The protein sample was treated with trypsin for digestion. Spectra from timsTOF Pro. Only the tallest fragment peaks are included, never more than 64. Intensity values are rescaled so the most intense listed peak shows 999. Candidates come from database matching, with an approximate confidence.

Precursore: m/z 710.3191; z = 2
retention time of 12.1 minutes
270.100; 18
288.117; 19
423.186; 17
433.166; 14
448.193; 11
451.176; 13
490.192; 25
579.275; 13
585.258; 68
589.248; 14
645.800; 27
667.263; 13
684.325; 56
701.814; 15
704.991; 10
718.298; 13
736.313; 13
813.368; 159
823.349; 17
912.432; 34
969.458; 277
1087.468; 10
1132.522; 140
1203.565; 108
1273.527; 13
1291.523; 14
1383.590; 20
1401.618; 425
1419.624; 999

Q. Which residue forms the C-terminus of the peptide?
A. That is lysine (K).

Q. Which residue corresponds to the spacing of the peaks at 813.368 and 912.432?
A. A residue mass of 99.068, that of valine (V), matches the observed gap of 99.064.

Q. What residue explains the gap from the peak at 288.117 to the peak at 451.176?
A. Delta = 163.059; match: tyrosine (Y) (residue mass 163.063).

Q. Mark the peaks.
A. 448.193: y4, 585.258: y5 +H, 684.325: y6 +V, 813.368: y7 +E, 912.432: y8 +V, 969.458: y9 +G, 1132.522: y10 +Y, 1203.565: y11 +A, 645.800: y12(2+) +S, 288.117: b3 +ESA, 451.176: b4 +Y, 736.313: b7 +GVE, 1087.468: b10 +VHD, 1273.527: b12 +AD, 433.166: b4-H2O, 490.192: b5-H2O, 589.248: b6-H2O, 718.298: b7-H2O, 423.186: a4, 701.814: prec-NH3(2+), 1419.624: prec

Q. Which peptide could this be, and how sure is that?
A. ESAYGVEVHDADK [0.99]

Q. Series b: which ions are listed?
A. b3, b4, b7, b10 and b12.

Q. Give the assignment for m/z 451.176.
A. Peak at m/z 451.176, assigned b4: the first 4 residues (ESAY), charge 1+.